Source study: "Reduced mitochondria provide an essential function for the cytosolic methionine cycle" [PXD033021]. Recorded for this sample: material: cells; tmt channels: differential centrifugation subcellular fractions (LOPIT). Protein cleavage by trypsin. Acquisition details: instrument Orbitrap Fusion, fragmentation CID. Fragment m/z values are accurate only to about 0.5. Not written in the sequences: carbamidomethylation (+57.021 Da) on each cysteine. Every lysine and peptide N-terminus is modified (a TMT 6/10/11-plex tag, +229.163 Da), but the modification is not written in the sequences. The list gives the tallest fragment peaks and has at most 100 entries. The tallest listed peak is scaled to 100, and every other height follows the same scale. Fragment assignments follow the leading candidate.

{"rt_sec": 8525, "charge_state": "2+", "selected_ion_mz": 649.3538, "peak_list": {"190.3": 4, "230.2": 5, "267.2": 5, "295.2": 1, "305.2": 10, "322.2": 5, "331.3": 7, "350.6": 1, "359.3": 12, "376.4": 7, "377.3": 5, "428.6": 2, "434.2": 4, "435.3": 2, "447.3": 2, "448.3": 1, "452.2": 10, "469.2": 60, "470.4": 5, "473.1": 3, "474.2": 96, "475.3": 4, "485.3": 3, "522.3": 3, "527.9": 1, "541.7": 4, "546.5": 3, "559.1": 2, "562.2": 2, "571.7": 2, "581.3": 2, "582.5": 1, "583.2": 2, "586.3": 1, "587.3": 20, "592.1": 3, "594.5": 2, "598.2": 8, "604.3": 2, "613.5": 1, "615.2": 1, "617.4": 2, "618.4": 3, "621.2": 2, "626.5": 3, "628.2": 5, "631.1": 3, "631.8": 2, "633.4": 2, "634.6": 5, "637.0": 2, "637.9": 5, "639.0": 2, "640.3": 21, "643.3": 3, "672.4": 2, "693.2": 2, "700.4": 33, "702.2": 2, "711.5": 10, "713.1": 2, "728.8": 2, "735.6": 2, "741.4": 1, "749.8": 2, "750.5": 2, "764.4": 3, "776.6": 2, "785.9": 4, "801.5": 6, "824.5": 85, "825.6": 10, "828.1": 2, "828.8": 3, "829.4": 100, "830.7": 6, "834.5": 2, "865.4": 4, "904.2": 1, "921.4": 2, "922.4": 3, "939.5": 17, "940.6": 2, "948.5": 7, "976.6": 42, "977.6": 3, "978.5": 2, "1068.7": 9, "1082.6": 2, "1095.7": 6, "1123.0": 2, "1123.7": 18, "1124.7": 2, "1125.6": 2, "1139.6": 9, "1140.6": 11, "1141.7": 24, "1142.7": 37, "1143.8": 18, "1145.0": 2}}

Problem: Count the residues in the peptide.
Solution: 8 residues long.

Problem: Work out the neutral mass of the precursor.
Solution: 1296.693 Da, where the mass equals 2 times (m/z − 1.00728).

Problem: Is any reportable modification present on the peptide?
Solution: None to report.

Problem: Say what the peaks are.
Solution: y2-NH3 at 305.2; y2 at 322.2; a1 at 331.3; b1 at 359.3; y3-NH3 at 452.2; y3 at 469.2; b2 at 474.2; b2 M+1 at 475.3; y4-NH3 at 581.3; b3 at 587.3; y4 at 598.2; prec-H2O++ at 640.3; a4 at 672.4; b4 at 700.4; y5 at 711.5; a5 at 801.5; y6 at 824.5; y6 M+1 at 825.6; b5 at 829.4; y7-H2O at 921.4; y7 at 939.5; y7 M+1 at 940.6; a6 at 948.5; b6 at 976.6; b6 M+1 at 977.6; b7 at 1123.7; b7 M+1 at 1124.7

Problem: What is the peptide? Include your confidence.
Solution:
* EDLLEFFR	99%